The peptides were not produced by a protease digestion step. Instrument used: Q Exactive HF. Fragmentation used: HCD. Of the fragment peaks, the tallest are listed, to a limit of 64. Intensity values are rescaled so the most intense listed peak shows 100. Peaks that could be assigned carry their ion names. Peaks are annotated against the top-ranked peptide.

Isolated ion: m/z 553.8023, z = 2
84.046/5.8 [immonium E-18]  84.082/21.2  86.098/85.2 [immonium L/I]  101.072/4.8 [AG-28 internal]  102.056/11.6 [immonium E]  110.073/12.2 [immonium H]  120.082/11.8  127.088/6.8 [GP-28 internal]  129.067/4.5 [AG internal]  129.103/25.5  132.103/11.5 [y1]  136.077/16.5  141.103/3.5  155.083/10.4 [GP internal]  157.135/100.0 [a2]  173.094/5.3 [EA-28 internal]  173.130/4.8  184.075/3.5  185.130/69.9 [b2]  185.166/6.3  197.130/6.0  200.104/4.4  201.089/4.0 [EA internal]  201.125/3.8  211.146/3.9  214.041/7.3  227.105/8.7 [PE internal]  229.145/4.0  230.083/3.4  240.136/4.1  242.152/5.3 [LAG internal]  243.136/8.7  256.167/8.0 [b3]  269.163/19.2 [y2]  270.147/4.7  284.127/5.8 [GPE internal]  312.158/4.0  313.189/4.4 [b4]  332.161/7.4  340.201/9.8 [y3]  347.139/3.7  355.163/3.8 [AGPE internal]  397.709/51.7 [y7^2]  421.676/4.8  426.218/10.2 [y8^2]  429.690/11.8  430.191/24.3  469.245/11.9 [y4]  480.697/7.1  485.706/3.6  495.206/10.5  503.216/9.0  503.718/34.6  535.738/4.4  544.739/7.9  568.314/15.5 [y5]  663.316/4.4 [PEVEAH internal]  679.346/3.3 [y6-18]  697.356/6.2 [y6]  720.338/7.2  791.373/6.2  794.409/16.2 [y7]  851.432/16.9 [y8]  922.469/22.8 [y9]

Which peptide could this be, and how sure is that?
ALAGPEVEAHL [99%]